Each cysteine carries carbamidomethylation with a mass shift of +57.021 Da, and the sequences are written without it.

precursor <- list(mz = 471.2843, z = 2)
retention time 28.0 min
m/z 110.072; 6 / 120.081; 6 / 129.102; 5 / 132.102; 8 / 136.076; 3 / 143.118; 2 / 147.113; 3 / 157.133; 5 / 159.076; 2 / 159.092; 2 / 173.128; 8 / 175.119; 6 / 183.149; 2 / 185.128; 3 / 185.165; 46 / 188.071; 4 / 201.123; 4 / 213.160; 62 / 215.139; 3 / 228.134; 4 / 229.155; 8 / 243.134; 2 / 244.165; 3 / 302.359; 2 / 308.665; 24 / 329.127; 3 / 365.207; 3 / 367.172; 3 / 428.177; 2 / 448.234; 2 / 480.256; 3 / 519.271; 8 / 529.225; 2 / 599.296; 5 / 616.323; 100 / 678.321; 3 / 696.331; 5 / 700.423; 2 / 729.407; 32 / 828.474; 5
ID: IVIPACIR (confident, 99%)
Theoretical neutral mass: 940.5528 Da | Precursor mass error: +1.3 ppm | Explained intensity: 74% | Backbone bonds with an ion: 6 of 7 | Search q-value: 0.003 | Species: Legionella pneumophila | Measured neutral mass: 940.554 Da | Stretches of unproven order: C6-I7
Peak identities:
175.12 y1
185.17 a2
213.16 b2
308.67 y5^2
329.13 internal-PAC
365.21 y6^2
448.23 y3
519.27 y4
599.30 y5-17
616.32 y5
729.41 y6
828.47 y7

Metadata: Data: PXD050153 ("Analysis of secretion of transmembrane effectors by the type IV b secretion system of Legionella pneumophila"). The sample was sourced from Legionella pneumophila. Digestion was done with trypsin. The measurements used Q Exactive as the mass spectrometer and HCD for fragmentation.